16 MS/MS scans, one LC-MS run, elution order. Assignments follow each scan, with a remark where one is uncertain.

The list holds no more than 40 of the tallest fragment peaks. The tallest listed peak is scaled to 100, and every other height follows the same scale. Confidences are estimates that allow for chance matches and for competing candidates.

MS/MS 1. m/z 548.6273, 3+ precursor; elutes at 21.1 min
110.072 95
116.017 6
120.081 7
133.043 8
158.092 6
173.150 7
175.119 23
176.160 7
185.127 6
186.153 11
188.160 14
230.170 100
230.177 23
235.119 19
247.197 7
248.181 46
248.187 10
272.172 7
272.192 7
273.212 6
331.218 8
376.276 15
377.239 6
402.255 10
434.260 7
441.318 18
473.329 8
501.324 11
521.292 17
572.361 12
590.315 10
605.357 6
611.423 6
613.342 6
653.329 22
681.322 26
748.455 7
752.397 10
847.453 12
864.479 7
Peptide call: (tmt)-FGSC(cam)VPHTTRPR
Match probability: 0.99
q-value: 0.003 | Measured neutral mass: 1642.860 Da | Order not fixed by the main ion series: P6-R10
Assigned peaks:
y1	175.119
y2	272.172
y7	864.479
b1	377.239
b2	434.260
b3	521.292
b4	681.322
y1-NH3	158.092
y5-NH3	613.342
y7-NH3	847.453
a4	653.329
imm(H)	110.072
imm(F)	120.081
imm(C(cam))	133.043
cleaved tag	230.170

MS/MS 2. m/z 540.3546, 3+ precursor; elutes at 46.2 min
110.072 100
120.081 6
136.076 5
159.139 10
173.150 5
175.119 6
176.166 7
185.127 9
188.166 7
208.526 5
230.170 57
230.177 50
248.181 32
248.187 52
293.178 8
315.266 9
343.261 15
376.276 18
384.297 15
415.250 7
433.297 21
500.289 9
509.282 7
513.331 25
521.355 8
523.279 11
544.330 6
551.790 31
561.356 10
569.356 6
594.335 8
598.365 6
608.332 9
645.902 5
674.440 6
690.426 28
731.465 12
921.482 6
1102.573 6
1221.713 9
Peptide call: (tmt)-ANITLSGK(tmt)K(tmt)
Match probability: 0.85
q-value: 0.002 | Measured neutral mass: 1618.042 Da | Order not fixed by the main ion series: A1-N2, I3-K8
Assigned peaks:
y1	376.276
b2	415.250
cleaved tag	230.170

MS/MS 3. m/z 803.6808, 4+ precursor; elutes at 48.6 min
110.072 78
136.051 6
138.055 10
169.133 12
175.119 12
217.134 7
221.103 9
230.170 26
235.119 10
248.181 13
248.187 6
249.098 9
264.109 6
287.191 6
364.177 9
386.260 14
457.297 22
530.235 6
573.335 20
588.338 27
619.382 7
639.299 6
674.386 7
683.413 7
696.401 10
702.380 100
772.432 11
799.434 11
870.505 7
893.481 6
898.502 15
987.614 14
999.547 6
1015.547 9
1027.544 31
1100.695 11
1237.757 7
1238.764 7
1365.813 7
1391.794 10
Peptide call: (tmt)-GVAMNPVEH(ox)PFGGGNHQHIGK(tmt)PSTIR
Match probability: 0.35
Lower-ranked matches: (tmt)-GVAMNPVEHPFGGGNH(ox)QHIGK(tmt)PSTIR (prob. 0.35); (tmt)-GVAMNPVEHP(ox)FGGGNHQHIGK(tmt)PSTIR (prob. 0.25)
The site of the modification is ambiguous.
Measured neutral mass: 3210.694 Da
Assigned peaks, taking the likeliest candidate:
y1	175.119
y5	573.335
y7	987.614
y8	1100.695
y9	1237.757
y9^2	619.382
y10	1365.813
y10^2	683.413
b1	287.191
b2	386.260
b3	457.297
b4	588.338
b5	702.380
b6	799.434
b7	898.502
b8	1027.544
a5	674.386
a7	870.505
a8	999.547
internal PFGGGN	530.235
imm(H)	110.072
cleaved tag	230.170
y9 iso1	1238.764

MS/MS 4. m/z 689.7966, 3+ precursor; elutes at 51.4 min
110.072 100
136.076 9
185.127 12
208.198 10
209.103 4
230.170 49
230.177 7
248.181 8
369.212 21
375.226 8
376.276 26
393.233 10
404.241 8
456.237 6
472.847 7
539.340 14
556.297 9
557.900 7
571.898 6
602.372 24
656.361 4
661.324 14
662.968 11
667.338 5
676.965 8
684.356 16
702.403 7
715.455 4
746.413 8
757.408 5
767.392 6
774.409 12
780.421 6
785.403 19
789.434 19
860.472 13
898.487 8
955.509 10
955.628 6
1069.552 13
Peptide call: (tmt)-K(tmt)K(tmt)PTPIIPEK(tmt)
Match probability: 0.90
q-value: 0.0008 | Measured neutral mass: 2066.368 Da | Order not fixed by the main ion series: K1-K2, P3-T4, P5-I6, P8-E9
Assigned peaks:
y1	376.276
y3	602.372
y4	715.455
b2^2	472.847
b4^2	571.898
b6^2	676.965
cleaved tag	230.170
Apparently also in the isolation window: (tmt)-YYQTIGNHASYYK(tmt), charge 3, m/z 689.36; its peaks: y2 539.340, b2 556.297, b3 684.356, y3 702.403, b4 785.403, y4 789.434, y5 860.472, b5 898.487, b6 955.509, b7 1069.552

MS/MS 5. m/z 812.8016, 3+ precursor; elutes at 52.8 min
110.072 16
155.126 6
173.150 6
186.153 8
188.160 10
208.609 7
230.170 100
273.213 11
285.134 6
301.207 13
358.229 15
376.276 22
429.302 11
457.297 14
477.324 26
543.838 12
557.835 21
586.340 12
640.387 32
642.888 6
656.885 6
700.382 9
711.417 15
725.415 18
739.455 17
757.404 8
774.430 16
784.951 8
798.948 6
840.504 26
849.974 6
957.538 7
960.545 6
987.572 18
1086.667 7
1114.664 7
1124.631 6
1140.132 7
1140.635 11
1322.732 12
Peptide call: (tmt)-AGVENGK(tmt)PTHFTVYTK(tmt)
Match probability: 0.99
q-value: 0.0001 | Measured neutral mass: 2435.383 Da | Order not fixed by the main ion series: P8-T9
Assigned peaks:
y1	376.276
y2	477.324
y3	640.387
y4	739.455
y5	840.504
y6	987.572
y7	1124.631
y9	1322.732
b1	301.207
b2	358.229
b3	457.297
b4	586.340
b5	700.382
b6	757.404
b7	1114.664
b7^2	557.835
b9^2	656.885
b10^2	725.415
b11^2	798.948
a1	273.213
a3	429.302
a7	1086.667
internal HF	285.134
imm(H)	110.072
cleaved tag	230.170

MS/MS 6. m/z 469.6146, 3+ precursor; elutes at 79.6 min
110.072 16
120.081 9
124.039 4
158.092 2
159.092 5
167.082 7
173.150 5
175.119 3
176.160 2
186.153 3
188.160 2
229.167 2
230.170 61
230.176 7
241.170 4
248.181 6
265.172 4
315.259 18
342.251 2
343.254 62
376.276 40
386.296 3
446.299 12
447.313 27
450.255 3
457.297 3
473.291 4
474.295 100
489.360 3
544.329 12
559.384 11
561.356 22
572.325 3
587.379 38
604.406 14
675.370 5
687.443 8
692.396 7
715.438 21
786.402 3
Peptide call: (tmt)-LMLQMNAK(tmt)
Match probability: 0.99
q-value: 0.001 | Measured neutral mass: 1405.822 Da | Order not fixed by the main ion series: none
Assigned peaks:
y1	376.276
y2	447.313
y3	561.356
y4	692.396
b1	343.254
b2	474.295
b3	587.379
b4	715.438
y3-NH3	544.329
y4-NH3	675.370
a1	315.259
a2	446.299
a3	559.384
a4	687.443
cleaved tag	230.170

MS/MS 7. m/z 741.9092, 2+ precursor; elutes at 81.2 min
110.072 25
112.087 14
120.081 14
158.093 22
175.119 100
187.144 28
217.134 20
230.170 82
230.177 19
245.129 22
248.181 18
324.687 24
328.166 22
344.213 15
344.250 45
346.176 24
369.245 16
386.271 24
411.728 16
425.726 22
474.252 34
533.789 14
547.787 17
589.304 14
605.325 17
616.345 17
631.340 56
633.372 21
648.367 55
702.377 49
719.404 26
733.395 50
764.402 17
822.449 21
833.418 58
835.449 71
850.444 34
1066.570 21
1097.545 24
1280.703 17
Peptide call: (tmt)-RFDAMPFTLR
Match probability: 0.99
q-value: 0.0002 | Measured neutral mass: 1481.804 Da | Order not fixed by the main ion series: F2-D3, T8-L9
Assigned peaks:
y1	175.119
y5	633.372
y7	835.449
y9	1097.545
b1	386.271
b3	648.367
b4	719.404
b5	850.444
b5^2	425.726
b6^2	474.252
b7^2	547.787
y1-NH3	158.093
y5-NH3	616.345
b3-NH3	631.340
b4-NH3	702.377
b5-NH3	833.418
b8-H2O^2	589.304
a5	822.449
precursor-NH3^2	733.395
internal PF-CO	217.134
internal PF	245.129
internal PFT-H2O	328.166
internal PFT	346.176
imm(R-NH3)	112.087
imm(F)	120.081
cleaved tag	230.170

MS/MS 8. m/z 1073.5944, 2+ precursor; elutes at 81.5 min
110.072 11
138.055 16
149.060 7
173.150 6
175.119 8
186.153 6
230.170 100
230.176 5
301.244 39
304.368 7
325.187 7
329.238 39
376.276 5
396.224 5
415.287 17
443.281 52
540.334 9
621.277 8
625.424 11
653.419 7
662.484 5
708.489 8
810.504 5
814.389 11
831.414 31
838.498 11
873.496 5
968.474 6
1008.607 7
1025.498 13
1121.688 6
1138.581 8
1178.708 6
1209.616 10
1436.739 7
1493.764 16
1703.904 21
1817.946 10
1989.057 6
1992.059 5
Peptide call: (tmt)-VNPLGGAVALGHPLGC(cam)TGAR
Match probability: 0.99
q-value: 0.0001 | Measured neutral mass: 2145.174 Da | Order not fixed by the main ion series: G6-A7, P13-L14, G15-A19
Assigned peaks:
y1	175.119
y6	621.277
y8	831.414
y9	968.474
y10	1025.498
y11	1138.581
y12	1209.616
y15	1436.739
y16	1493.764
y18	1703.904
y19	1817.946
b1	329.238
b2	443.281
b3	540.334
b4	653.419
b7	838.498
b9	1008.607
b10	1121.688
b11	1178.708
y8-NH3	814.389
a1	301.244
a2	415.287
a4	625.424
a7	810.504
internal NPL	325.187
internal PLGGA	396.224
imm(H)	110.072
cleaved tag	230.170

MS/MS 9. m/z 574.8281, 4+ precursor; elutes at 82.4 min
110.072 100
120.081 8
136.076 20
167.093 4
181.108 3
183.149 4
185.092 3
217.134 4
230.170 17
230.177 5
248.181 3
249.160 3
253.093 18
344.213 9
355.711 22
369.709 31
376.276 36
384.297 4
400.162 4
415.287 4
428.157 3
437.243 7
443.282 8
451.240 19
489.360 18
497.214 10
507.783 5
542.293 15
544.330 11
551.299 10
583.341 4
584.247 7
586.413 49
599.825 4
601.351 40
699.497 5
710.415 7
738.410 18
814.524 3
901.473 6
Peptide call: (tmt)-NVTGHYISPFHDIPLK(tmt)
Match probability: 0.99
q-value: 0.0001 | Measured neutral mass: 2295.283 Da | Order not fixed by the main ion series: F10-H11
Assigned peaks:
y1	376.276
y2	489.360
y3	586.413
y4	699.497
y5	814.524
b1	344.213
b2	443.282
b3	544.330
b4	601.351
b5	738.410
b5^2	369.709
b6	901.473
b6^2	451.240
b7^2	507.783
b8^2	551.299
b9^2	599.825
b4-H2O	583.341
b8-H2O^2	542.293
a2	415.287
a5	710.415
internal SP	185.092
internal HD	253.093
internal FHD	400.162
internal PFHD	497.214
imm(H)	110.072
imm(F)	120.081
imm(Y)	136.076
cleaved tag	230.170

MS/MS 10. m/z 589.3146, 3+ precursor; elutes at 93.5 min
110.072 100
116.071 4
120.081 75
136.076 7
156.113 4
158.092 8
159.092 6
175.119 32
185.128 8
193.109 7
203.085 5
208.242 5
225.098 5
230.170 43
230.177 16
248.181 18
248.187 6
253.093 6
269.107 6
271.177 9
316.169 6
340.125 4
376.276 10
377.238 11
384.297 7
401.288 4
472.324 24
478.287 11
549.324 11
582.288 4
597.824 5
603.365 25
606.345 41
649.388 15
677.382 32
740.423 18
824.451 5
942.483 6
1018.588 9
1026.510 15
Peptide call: (tmt)-FTAGAFSDHMALLR
Match probability: 0.99
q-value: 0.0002 | Measured neutral mass: 1764.922 Da | Order not fixed by the main ion series: S7-D8
Assigned peaks:
y1	175.119
y3	401.288
y4	472.324
y5	603.365
y6	740.423
y8	942.483
b1	377.238
b2	478.287
b3	549.324
b4	606.345
b5	677.382
b6	824.451
b8	1026.510
b9^2	582.288
y1-NH3	158.092
y2-NH3	271.177
a5	649.388
internal AL	185.128
internal MA	203.085
internal DH-CO	225.098
internal DH	253.093
internal HM	269.107
internal MAL	316.169
internal SDH	340.125
imm(H)	110.072
imm(F)	120.081
cleaved tag	230.170

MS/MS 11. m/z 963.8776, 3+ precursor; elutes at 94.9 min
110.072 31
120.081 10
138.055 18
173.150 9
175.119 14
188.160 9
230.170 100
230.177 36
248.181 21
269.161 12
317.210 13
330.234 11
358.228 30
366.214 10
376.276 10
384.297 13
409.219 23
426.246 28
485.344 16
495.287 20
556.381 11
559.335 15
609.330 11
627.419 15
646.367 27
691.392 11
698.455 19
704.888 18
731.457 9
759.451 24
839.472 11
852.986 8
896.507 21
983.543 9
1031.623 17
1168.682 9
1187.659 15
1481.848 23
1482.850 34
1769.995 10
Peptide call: (tmt)-QHNSGPNSK(tmt)PVVSFIAGLTAPPGR
Match probability: 0.90
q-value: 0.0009 | Measured neutral mass: 2888.611 Da | Order not fixed by the main ion series: S4-K9, P10-I15, A16-A20, P21-G23
Assigned peaks:
y1	175.119
y4	426.246
y9	839.472
y15	1481.848
b1	358.228
b2	495.287
b3	609.330
b9^2	704.888
y4-NH3	409.219
a1	330.234
imm(H)	110.072
imm(F)	120.081
cleaved tag	230.170
y15 iso1	1482.850

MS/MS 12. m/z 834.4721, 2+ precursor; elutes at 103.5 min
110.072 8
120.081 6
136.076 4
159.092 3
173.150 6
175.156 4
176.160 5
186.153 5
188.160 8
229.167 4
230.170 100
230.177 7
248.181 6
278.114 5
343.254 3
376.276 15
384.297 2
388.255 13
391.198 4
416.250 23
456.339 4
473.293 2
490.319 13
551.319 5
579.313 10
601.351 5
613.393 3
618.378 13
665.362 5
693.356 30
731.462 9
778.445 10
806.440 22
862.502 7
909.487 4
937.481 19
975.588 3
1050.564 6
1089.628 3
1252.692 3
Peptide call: (tmt)-WYNLMIQNK(tmt)
Match probability: 0.99
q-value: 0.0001 | Measured neutral mass: 1666.930 Da | Order not fixed by the main ion series: none
Assigned peaks:
y1	376.276
y2	490.319
y3	618.378
y4	731.462
y5	862.502
y6	975.588
y7	1089.628
y8	1252.692
b1	416.250
b2	579.313
b3	693.356
b4	806.440
b5	937.481
b6	1050.564
y2-NH3	473.293
y3-NH3	601.351
a1	388.255
a2	551.319
a3	665.362
a4	778.445
a5	909.487
internal YN	278.114
internal YNL	391.198
imm(Y)	136.076
imm(W)	159.092
cleaved tag	230.170

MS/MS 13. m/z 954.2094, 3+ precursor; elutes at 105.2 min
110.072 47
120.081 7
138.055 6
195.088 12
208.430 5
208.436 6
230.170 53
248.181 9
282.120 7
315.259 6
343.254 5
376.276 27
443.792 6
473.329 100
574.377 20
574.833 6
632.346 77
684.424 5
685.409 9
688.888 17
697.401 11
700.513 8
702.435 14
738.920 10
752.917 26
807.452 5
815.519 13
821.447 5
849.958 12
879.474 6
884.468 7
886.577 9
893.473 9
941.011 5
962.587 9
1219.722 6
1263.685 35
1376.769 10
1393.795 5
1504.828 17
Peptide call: (tmt)-LK(tmt)GEMMDLQHGSLFLQTPK(tmt)
Match probability: 0.99
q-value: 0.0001 | Measured neutral mass: 2859.606 Da | Order not fixed by the main ion series: G3-E4
Assigned peaks:
y1	376.276
y2	473.329
y3	574.377
y4	702.435
y5	815.519
y6	962.587
y9	1219.722
b1	343.254
b2	700.513
b4	886.577
b4^2	443.792
b6^2	574.833
b7	1263.685
b7^2	632.346
b8	1376.769
b8^2	688.888
b9	1504.828
b9^2	752.917
b10^2	821.447
b11^2	849.958
b12^2	893.473
y4-H2O	684.424
y4-NH3	685.409
b12-H2O^2	884.468
b13-H2O^2	941.011
a1	315.259
internal HG	195.088
internal HGS	282.120
imm(H)	110.072
imm(F)	120.081
cleaved tag	230.170

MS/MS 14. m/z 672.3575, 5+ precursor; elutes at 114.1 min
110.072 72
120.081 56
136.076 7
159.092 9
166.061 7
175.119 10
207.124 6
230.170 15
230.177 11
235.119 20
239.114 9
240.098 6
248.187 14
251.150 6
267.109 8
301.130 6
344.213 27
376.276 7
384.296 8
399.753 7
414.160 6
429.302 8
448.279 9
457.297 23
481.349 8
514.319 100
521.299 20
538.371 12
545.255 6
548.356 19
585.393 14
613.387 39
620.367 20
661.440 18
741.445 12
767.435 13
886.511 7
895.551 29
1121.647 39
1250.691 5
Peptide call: (tmt)-NLGVQQSQGWVHYMIHEPEPHILLFR
Match probability: 0.90
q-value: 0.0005 | Measured neutral mass: 3356.751 Da | Order not fixed by the main ion series: Q6-H16, P18-E19, L23-F25
Assigned peaks:
y1	175.119
y4	548.356
y5	661.440
y6^2	399.753
y7	895.551
y7^2	448.279
y9	1121.647
y10	1250.691
b1	344.213
b2	457.297
b3	514.319
b4	613.387
b5	741.445
a2	429.302
a4	585.393
internal PH-CO	207.124
internal PH	235.119
internal HE-CO	239.114
internal IH	251.150
internal HE	267.109
internal HY	301.130
internal HYMI	545.255
imm(H)	110.072
imm(F)	120.081
imm(Y)	136.076
imm(W)	159.092
cleaved tag	230.170

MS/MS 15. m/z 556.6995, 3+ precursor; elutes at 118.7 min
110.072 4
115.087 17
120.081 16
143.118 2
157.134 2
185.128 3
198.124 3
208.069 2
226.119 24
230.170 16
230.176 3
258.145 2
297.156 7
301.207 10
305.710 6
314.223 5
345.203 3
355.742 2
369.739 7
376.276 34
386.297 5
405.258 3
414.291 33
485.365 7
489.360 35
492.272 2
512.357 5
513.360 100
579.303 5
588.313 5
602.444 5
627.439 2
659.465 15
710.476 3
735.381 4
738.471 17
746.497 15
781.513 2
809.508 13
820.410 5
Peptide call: (tmt)-AIVPQALSGIIK(tmt)
Match probability: 0.99
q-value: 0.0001 | Measured neutral mass: 1667.077 Da | Order not fixed by the main ion series: P4-Q5
Assigned peaks:
y1	376.276
y2	489.360
y3	602.444
y4	659.465
y5	746.497
b1	301.207
b2	414.291
b3	513.360
b5	738.471
b6	809.508
a2	386.297
a3	485.365
a5	710.476
a6	781.513
internal AL-CO	157.134
internal AL	185.128
internal PQ-CO	198.124
internal PQ	226.119
internal LSG	258.145
internal PQA	297.156
cleaved tag	230.170

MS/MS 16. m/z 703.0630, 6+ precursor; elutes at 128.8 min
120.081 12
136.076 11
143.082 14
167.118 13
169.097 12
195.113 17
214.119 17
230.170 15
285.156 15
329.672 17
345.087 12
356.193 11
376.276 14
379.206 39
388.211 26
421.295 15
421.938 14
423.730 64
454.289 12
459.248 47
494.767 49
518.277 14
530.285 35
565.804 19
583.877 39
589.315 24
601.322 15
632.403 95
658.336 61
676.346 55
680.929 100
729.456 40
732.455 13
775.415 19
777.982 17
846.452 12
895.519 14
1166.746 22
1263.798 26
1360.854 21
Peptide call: (tmt)-GSSGASVAAAAAAAVAVVESMVTATEVAPPPPPVEVPIRK(tmt)
Match probability: 0.90
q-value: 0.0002 | Measured neutral mass: 4212.334 Da | Order not fixed by the main ion series: G1-G4, A9-A28, P33-E35, V36-R39
Assigned peaks:
y1	376.276
y5^2	421.295
y8	1166.746
y8^2	583.877
y9	1263.798
y9^2	632.403
y9^3	421.938
y10	1360.854
y10^2	680.929
y10^3	454.289
y11^2	729.456
y12^2	777.982
b4	518.277
b5	589.315
b6	676.346
b7	775.415
b8	846.452
b6-H2O	658.336
internal AA	143.082
internal PP-CO	167.118
internal AP	169.097
internal PP	195.113
internal AAA	214.119
internal AAAA	285.156
cleaved tag	230.170

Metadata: The sample was obtained from Homo sapiens. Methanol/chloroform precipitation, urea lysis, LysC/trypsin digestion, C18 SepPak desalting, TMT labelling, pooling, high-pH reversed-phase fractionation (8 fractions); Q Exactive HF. Proteolysis was carried out with trypsin. The mass spectrometer used was Q Exactive HF, with HCD as the fragmentation method.